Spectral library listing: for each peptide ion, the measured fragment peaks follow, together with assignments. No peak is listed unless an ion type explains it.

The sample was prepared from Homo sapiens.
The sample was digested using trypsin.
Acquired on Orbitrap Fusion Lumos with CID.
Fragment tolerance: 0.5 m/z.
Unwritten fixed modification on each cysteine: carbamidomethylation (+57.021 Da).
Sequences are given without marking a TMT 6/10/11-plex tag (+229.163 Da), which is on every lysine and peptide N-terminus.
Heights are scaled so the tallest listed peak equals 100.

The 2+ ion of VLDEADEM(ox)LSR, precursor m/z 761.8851
557.43 : 78% (b3); 651.41 : 55% (y5); 686.54 : 25% (b4); 753.18 : 100% (precursor-H2O++); 872.61 : 97% (b6); 966.55 : 42% (y8); 1001.61 : 19% (b7); 1348.78 : 14% (b10)
Probability correct: 99%